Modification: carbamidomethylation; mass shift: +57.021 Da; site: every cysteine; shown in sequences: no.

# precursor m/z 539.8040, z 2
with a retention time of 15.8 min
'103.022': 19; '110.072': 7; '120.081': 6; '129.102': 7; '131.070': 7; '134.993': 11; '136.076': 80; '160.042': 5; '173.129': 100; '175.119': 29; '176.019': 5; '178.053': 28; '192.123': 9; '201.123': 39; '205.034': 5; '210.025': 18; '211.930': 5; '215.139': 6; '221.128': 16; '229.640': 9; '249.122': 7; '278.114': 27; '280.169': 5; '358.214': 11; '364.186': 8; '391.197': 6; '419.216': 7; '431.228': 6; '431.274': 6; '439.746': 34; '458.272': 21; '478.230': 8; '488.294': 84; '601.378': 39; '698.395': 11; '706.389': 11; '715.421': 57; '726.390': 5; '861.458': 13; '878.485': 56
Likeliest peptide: SLYNLGGAKR (prob. 0.99)
Calculated monoisotopic mass: 1077.5931 Da
Bonds covered: 6 of 9
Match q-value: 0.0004
Neutral mass: 1077.593 Da
Identified fragments:
'103.022': 19 (n/a); '110.072': 7 (n/a); '120.081': 6 (n/a); '129.102': 7 (n/a); '131.070': 7 (n/a); '134.993': 11 (n/a); '136.076': 80 (Imm-Y); '160.042': 5 (n/a); '173.129': 100 (a2); '175.119': 29 (y1); '176.019': 5 (n/a); '178.053': 28 (n/a); '192.123': 9 (n/a); '201.123': 39 (b2); '205.034': 5 (n/a); '210.025': 18 (n/a); '211.930': 5 (n/a); '215.139': 6 (n/a); '221.128': 16 (n/a); '229.640': 9 (n/a); '249.122': 7 (n/a); '278.114': 27 (internal YN); '280.169': 5 (n/a); '358.214': 11 (y7 2+); '364.186': 8 (b3); '391.197': 6 (internal LYN); '419.216': 7 (n/a); '431.228': 6 (y8-NH3 2+); '431.274': 6 (y4); '439.746': 34 (y8 2+); '458.272': 21 (n/a); '478.230': 8 (b4); '488.294': 84 (y5); '601.378': 39 (y6); '698.395': 11 (y7-NH3); '706.389': 11 (n/a); '715.421': 57 (y7); '726.390': 5 (n/a); '861.458': 13 (y8-NH3); '878.485': 56 (y8)

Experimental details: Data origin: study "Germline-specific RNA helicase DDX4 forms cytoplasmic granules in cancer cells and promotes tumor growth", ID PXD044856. Species sampled: Homo sapiens. The sample: treatment: control IgG immunoprecipitation; extract: immunoprecipitate. The enzyme used for digestion was trypsin. Precursors were fragmented using HCD; instrument: LTQ Orbitrap Elite.